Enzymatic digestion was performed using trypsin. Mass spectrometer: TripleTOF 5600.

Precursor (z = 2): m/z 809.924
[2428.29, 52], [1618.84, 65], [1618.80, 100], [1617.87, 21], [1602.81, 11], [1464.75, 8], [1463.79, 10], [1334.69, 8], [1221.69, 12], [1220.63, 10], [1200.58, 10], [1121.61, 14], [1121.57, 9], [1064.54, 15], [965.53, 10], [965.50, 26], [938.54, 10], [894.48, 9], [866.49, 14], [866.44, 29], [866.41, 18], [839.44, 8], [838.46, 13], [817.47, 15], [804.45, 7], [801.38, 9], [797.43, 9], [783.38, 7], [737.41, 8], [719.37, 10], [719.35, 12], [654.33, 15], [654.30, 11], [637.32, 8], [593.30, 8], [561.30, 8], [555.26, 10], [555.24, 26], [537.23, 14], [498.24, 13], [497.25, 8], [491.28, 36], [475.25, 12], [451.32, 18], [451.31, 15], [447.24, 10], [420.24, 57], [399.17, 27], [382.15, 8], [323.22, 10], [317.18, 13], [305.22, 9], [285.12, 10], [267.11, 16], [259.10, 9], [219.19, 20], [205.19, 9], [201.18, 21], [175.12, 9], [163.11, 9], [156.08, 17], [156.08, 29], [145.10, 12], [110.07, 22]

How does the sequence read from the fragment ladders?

For precursor m/z 809.924 and charge 2+: neutral mass 1617.833 Da.

In the y series, reading runs from the C-terminus and begins at water plus a proton (19.018):
y1 156.08: +137.06 = H
y2 285.12: +129.04 = E
y3 399.17: +114.05 = N
y(n) 555.26: +156.09 = a gap that could be R, or G + V
y(n) 654.33: +99.07 = V
Last y -> MH+ (whole peptide): 964.51 = residues not identified by this step

b-ion ladder, read starting at the N-terminus, from a single proton (1.007):
b1 420.24: +419.23 = D with the terminal +304.21
b2 491.28: +71.04 = A
b4 719.37: +228.09 = a gap that could be M + P, or N + N
b5 866.44: +147.07 = F
b6 965.50: +99.06 = V
b(n) 1334.69: +369.19 = residues not identified by this step
MH+ minus water minus the last b ion: 266.14 = residues not identified by this step

Sequence with mass gaps: [iTRAQ8plex]-DA<gap 228.09>FVV<gap 156.09>NEH.

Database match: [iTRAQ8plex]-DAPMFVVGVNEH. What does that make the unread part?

PM weighs 228.093, for the gap of 228.09.
GV weighs 156.090, for the gap of 156.09.
Its calculated mass is 1617.813 Da, and the precursor gives 1617.833.

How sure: 99%
Assigned peaks:
- 110.07: Imm-H
- 156.08: y1+
- 267.11: y2-H2O+
- 285.12: y2+
- 399.17: y3+
- 420.24: b1+
- 491.28: b2+
- 555.26: y5+
- 654.33: y6+
- 719.37: b4+
- 866.44: b5+
- 965.50: b6+
- 1121.61: b8+
- 1334.69: b10+